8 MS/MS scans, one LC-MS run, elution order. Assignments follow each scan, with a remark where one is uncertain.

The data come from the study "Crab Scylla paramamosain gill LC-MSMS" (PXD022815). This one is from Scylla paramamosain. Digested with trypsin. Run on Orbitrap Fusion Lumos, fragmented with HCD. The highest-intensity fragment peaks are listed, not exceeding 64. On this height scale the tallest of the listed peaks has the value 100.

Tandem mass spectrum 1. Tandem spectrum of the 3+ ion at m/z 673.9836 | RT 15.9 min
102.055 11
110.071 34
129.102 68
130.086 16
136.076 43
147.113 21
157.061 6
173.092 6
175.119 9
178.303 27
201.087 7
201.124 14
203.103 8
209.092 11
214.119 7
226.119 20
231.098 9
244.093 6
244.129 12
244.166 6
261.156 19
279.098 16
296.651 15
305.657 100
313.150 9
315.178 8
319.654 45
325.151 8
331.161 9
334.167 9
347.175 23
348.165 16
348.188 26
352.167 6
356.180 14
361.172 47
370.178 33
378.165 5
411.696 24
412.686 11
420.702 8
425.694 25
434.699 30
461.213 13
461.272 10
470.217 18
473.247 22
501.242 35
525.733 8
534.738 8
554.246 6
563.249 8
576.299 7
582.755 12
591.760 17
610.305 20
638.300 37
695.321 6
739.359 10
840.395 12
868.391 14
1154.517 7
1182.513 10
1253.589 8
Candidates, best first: {"GTRGEHTEAEGGVYDISNK": "high, 99%"}
Bond coverage: 14 of 18; Order taken from the database: G1-R3, G4-E5, V13-Y14
Peak labels:
- 102.055: immonium E
- 110.071: immonium H
- 129.102: y1-H2O
- 130.086: y1-NH3
- 136.076: immonium Y
- 147.113: y1
- 173.092: int(EA-CO)
- 201.087: int(EA)
- 201.124: int(IS)
- 203.103: int(TE-CO)
- 214.119: int(GGV)
- 231.098: int(TE)
- 244.093: int(EGG)
- 244.129: y2-NH3
- 261.156: y2
- 279.098: int(YD)
- 315.178: b3
- 319.654: b6 2+
- 331.161: y3-NH3
- 348.188: y3
- 361.172: b7-H2O 2+
- 370.178: b7 2+
- 378.165: int(VYD)
- 425.694: b8-H2O 2+
- 434.699: b8 2+
- 461.213: b9-H2O 2+
- 461.272: y4
- 470.217: b9 2+
- 473.247: a5
- 501.242: b5
- 525.733: b10-H2O 2+
- 534.738: b10 2+
- 554.246: b11-H2O 2+
- 563.249: b11 2+
- 576.299: y5
- 582.755: b12-H2O 2+
- 591.760: b12 2+
- 610.305: a6
- 638.300: b6
- 840.395: a8
- 868.391: b8
- 1154.517: a12
- 1182.513: b12

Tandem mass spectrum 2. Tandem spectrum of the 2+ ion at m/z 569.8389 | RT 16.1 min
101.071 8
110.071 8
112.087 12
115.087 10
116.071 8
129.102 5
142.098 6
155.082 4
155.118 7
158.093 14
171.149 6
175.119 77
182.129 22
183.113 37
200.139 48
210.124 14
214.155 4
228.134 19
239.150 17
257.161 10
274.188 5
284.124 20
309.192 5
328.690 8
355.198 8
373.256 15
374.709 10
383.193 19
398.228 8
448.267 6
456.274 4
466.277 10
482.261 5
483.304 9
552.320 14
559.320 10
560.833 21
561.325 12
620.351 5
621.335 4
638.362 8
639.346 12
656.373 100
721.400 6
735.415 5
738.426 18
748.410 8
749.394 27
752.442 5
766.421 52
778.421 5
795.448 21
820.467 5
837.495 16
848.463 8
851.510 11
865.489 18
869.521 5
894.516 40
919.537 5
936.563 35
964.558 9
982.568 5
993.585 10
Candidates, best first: {"QVVRPGEVVR": "high, 99%"}
Bond coverage: 6 of 9; Protein: Basement membrane-specific heparan sulfate proteoglycan core protein (O3P69_003490, A0AAW0UMJ9); Order taken from the database: Q1-V2, V3-R4, G6-E7
Peak labels:
- 101.071: a1
- 112.087: immonium R-NH3
- 155.082: int(PG)
- 158.093: y1-NH3
- 175.119: y1
- 200.139: a2
- 210.124: b2-H2O
- 228.134: b2
- 257.161: y2-NH3
- 274.188: y2
- 284.124: int(PGE)
- 309.192: b3-H2O
- 328.690: y6 2+
- 373.256: y3
- 374.709: b7-H2O 2+
- 383.193: int(PGEV)
- 398.228: y7-NH3 2+
- 456.274: y8 2+
- 466.277: b4-NH3
- 482.261: int(PGEVV)
- 483.304: b4
- 559.320: y5
- 560.833: prec-H2O 2+
- 561.325: prec-NH3 2+
- 620.351: b6-NH3
- 638.362: y6-H2O
- 639.346: y6-NH3
- 656.373: y6
- 738.426: a7
- 748.410: b7-H2O
- 749.394: b7-NH3
- 766.421: b7
- 795.448: y7-NH3
- 837.495: a8
- 848.463: b8-NH3
- 865.489: b8
- 894.516: y8-NH3
- 936.563: a9
- 964.558: b9
- 993.585: y9-NH3

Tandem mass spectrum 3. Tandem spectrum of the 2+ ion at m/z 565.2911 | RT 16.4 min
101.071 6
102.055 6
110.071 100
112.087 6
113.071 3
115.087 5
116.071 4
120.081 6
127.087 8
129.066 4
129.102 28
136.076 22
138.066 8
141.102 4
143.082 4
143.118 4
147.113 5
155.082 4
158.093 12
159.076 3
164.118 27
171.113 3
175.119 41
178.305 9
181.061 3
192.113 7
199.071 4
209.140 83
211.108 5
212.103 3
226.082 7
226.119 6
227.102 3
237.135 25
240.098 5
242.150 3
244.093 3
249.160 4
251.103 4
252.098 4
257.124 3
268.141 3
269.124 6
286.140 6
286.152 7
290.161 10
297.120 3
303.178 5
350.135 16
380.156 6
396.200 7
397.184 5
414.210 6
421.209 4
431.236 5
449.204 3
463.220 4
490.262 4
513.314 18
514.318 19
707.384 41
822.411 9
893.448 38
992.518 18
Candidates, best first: {"HVADYIQQR": "high, 99%"}
Bond coverage: 7 of 8; Protein: alanine transaminase (O3P69_008912, A0AAW0TQA2); Order taken from the database: Y5-I6
Peak labels:
- 101.071: immonium Q
- 110.071: immonium H
- 112.087: immonium R-NH3
- 136.076: immonium Y
- 143.118: int(VA-CO)
- 158.093: y1-NH3
- 171.113: int(VA)
- 175.119: y1
- 209.140: a2
- 212.103: b4 2+
- 237.135: b2
- 242.150: int(IQ)
- 257.124: int(QQ)
- 286.140: int(VAD)
- 286.152: y2-NH3
- 290.161: b3-H2O
- 303.178: y2
- 350.135: int(ADY)
- 414.210: b7 2+
- 431.236: y3
- 449.204: int(VADY)
- 463.220: int(ADYI)
- 707.384: y5
- 822.411: y6
- 893.448: y7
- 992.518: y8

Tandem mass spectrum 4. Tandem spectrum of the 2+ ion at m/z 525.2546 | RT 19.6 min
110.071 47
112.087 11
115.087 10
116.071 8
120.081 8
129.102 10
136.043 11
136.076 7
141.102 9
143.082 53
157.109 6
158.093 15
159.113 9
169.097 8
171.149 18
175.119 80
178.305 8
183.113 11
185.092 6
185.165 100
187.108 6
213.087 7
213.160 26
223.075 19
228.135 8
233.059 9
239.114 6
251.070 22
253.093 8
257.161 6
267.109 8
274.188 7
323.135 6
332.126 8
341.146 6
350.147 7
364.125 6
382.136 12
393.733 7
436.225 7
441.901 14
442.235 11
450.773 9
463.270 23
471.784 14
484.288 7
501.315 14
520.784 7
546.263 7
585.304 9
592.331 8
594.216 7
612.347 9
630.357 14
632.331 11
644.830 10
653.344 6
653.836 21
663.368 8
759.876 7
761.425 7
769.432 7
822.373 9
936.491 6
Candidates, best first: {"LNFEQNER": "medium, 80%"}
Peak labels:
- 112.087: immonium R-NH3
- 120.081: immonium F
- 157.109: y1-H2O
- 158.093: y1-NH3
- 175.119: y1
- 228.135: b2
- 546.263: y4
- 822.373: y6

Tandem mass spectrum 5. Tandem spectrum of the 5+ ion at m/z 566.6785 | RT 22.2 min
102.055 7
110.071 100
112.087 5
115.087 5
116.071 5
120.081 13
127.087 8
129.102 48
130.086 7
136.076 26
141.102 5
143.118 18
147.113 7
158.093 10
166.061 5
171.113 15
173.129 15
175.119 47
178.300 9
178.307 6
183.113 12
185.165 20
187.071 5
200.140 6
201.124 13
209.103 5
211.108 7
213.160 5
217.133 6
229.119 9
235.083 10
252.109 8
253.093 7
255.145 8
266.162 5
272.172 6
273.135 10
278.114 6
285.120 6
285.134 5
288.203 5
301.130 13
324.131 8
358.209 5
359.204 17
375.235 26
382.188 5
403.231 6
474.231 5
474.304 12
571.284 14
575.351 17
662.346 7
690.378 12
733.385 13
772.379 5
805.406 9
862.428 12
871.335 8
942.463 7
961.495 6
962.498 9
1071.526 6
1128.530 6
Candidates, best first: {"LNHKPFHYNIHYHADHDDTVSIR": "fairly high, 90%"}
Bond coverage: 9 of 22; Order taken from the database: L1-H13, A14-D15
Peak labels:
- 110.071: immonium H
- 112.087: immonium R-NH3
- 120.081: immonium F
- 136.076: immonium Y
- 158.093: y1-NH3
- 173.129: int(TV-CO)
- 175.119: y1
- 183.113: int(TV-H2O)
- 187.071: int(AD)
- 200.140: a2
- 201.124: int(TV)
- 209.103: int(HA)
- 211.108: b2-NH3
- 252.109: int(NH)
- 253.093: int(DH)
- 266.162: int(HK)
- 273.135: int(HY-CO)
- 278.114: int(YN)
- 285.134: int(FH)
- 288.203: y2
- 301.130: int(HY)
- 324.131: int(HAD)
- 358.209: y3-NH3
- 375.235: y3
- 382.188: int(PFH)
- 474.304: y4
- 575.351: y5
- 690.378: y6
- 772.379: int(PFHYNI)
- 805.406: y7
- 942.463: y8
- 1128.530: y10
Probably co-isolated: AVVEATGESLR, charge 2, m/z 566.31; its peaks: b2 171.113, y6 662.346, y7 733.385, y8 862.428, y9 961.495

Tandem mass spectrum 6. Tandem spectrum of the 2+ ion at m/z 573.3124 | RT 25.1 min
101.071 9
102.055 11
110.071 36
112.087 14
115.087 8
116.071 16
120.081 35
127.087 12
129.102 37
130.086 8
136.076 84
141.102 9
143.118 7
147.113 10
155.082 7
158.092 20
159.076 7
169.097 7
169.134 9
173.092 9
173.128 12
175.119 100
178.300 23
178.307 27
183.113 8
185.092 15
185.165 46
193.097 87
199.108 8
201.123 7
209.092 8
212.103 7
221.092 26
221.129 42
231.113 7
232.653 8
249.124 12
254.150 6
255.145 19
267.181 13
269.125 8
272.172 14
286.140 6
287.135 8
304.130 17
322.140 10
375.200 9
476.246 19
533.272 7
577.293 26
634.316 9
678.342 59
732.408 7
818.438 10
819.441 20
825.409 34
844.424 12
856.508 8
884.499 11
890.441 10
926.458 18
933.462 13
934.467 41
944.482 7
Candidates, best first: {"LVDSGSLTTPR": "fairly high, 90%"}
Bond coverage: 4 of 10; Protein: Uncharacterized protein (O3P69_000262, A0AAW0V0F3); Order taken from the database: L1-V2, S4-T9
Peak labels:
- 112.087: immonium R-NH3
- 158.092: y1-NH3
- 175.119: y1
- 185.165: a2
- 255.145: y2-NH3
- 272.172: y2
- 818.438: y8
- 933.462: y9
Probably co-isolated: GYTFTTTAER, charge 2, m/z 573.78; its peaks: b2 221.092, b3 322.140, y3 375.200, y4 476.246, y5 577.293, y6 678.342, y7 825.409, y8 926.458

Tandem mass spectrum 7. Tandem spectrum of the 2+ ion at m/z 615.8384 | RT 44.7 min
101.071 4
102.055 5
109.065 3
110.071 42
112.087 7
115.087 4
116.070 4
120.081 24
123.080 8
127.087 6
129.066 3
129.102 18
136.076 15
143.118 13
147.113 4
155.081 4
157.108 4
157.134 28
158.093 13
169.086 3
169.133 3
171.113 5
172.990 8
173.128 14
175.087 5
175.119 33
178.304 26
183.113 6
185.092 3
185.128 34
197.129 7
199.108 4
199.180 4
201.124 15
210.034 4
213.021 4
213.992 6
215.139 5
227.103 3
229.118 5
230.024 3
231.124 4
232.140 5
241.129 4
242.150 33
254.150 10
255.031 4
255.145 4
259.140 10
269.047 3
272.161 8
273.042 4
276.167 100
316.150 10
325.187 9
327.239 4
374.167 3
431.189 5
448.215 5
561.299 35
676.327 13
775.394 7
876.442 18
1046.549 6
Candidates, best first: {"LAGLTVDIGDTR": "high, 99%"}
Bond coverage: 9 of 11; Order taken from the database: L1-A2, G9-D10
Peak labels:
- 101.071: int(AG-CO)
- 112.087: immonium R-NH3
- 129.066: int(AG)
- 143.118: int(GL-CO)
- 157.108: y1-H2O
- 157.134: a2
- 158.093: y1-NH3
- 171.113: int(GL)
- 173.128: int(TV-CO)
- 175.119: y1
- 183.113: int(TV-H2O)
- 185.128: b2
- 197.129: int(LT-H2O)
- 201.124: int(TV)
- 215.139: int(LT)
- 229.118: int(DI)
- 242.150: b3
- 254.150: int(GLT-H2O)
- 259.140: y2-NH3
- 272.161: int(GLT)
- 276.167: y2
- 316.150: int(TVD)
- 374.167: y3-NH3
- 431.189: y4-NH3
- 448.215: y4
- 561.299: y5
- 676.327: y6
- 775.394: y7
- 876.442: y8
- 1046.549: y10

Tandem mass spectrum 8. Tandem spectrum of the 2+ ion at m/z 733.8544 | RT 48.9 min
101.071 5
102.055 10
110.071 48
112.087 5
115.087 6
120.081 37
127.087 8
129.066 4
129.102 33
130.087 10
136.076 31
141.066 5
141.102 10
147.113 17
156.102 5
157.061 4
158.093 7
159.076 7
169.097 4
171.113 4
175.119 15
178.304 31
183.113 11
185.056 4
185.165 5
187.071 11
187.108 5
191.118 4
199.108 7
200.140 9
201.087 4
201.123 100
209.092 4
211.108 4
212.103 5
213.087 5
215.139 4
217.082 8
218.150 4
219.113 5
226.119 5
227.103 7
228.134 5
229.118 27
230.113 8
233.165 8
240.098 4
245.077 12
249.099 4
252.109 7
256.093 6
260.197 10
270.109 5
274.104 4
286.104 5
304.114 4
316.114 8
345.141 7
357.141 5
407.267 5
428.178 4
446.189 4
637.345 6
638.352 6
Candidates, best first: {"DLADEATDSAAFIK": "fairly high, 90%"}
Bond coverage: 4 of 13; Protein: Vinculin (O3P69_016354, A0AAW0TDW0); Order taken from the database: D1-L2, A3-A11
Peak labels:
- 102.055: immonium E
- 120.081: immonium F
- 129.102: y1-H2O
- 130.087: y1-NH3
- 147.113: y1
- 201.123: a2
- 211.108: b2-H2O
- 212.103: int(SAA-H2O)
- 229.118: b2
- 230.113: int(SAA)
- 256.093: int(DSA-H2O)
- 260.197: y2
- 274.104: int(DSA)
- 286.104: int(TDS-H2O)
- 304.114: int(TDS)
- 316.114: int(ADE)
- 345.141: int(DSAA)
- 407.267: y3